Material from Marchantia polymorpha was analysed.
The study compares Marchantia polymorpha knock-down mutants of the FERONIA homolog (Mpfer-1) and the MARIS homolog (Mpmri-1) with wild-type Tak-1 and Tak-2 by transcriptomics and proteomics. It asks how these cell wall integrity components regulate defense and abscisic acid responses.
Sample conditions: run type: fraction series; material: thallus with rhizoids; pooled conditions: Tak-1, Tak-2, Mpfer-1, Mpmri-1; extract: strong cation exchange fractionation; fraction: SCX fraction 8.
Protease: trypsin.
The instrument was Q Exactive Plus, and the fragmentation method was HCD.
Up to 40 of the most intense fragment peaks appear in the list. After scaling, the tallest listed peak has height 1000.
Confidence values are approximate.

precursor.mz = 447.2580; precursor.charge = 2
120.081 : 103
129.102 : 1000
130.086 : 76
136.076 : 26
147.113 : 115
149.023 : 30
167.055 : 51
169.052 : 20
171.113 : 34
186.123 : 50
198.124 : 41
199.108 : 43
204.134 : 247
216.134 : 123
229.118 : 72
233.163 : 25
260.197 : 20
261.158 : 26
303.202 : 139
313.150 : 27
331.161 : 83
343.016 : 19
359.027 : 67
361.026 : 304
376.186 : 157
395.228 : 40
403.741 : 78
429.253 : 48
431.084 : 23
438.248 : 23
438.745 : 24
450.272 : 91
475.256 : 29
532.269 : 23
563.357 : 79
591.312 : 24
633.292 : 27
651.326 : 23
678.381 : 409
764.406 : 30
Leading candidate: SKDLFVGK
Probability correct: 0.99
Mods: none; Elemental formula: C41H68N10O12; Monoisotopic mass: 892.5018 Da; Precursor error: -0.4 ppm; Explained intensity: 81%; Backbone bonds with an ion: 7 of 7; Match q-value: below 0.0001; Order not shown by the fragments: none
Assignments: 147.11 = y1 | 204.13 = y2 | 303.20 = y3 | 450.27 = y4 | 563.36 = y5 | 678.38 = y6 | 403.74 = y7++ | 216.13 = b2 | 331.16 = b3 | 591.31 = b5 | 129.10 = y1-H2O | 130.09 = y1-NH3 | 186.12 = y2-H2O | 395.23 = y7-NH3++ | 198.12 = b2-H2O | 199.11 = b2-NH3 | 313.15 = b3-H2O | 438.25 = prec-H2O++ | 438.75 = prec-NH3++ | 229.12 = internal-DL | 233.16 = internal-LF-CO | 261.16 = internal-LF | 376.19 = internal-DLF | 475.26 = internal-DLFV | 120.08 = immonium F